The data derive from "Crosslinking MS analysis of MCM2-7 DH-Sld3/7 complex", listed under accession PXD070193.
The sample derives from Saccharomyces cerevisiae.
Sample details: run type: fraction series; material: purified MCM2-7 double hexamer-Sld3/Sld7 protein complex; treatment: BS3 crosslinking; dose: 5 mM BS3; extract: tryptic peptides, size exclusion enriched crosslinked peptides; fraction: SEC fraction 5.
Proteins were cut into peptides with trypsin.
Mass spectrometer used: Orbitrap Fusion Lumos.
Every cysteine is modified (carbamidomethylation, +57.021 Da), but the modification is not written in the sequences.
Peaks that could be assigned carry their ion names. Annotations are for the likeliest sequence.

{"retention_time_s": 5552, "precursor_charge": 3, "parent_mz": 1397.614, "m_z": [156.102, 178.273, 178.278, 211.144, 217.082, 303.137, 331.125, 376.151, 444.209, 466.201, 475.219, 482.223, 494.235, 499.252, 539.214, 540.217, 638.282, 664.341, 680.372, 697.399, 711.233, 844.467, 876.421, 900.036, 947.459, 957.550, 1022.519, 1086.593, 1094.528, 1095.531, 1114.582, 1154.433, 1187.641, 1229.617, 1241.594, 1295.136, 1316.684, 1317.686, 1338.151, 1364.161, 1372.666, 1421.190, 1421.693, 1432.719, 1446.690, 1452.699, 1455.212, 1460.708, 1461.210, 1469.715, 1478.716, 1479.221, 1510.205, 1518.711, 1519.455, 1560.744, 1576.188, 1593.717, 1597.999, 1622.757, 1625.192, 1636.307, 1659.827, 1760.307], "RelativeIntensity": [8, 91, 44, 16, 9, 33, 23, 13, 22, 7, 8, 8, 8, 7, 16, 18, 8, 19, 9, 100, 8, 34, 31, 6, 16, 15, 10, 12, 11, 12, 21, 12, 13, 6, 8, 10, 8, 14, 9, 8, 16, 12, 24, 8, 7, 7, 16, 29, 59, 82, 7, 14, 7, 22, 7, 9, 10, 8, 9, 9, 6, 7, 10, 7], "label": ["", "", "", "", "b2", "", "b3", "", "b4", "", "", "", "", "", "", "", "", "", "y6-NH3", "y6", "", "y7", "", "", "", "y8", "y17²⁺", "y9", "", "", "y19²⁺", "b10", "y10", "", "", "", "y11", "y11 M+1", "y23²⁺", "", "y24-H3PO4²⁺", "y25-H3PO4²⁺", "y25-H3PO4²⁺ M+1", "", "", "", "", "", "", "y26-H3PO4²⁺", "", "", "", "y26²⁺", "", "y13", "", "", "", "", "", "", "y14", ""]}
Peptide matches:
  SENLMDTTM[Oxidation]DPPS[Phospho]SMNDALREVVEDETELFPPNLTR via the M+1 peak, 0.55
  SENLM[Oxidation]DTTMDPPS[Phospho]SMNDALREVVEDETELFPPNLTR via the M+1 peak, 0.40
Neutral mass: 4189.820 Da (M+1 peak)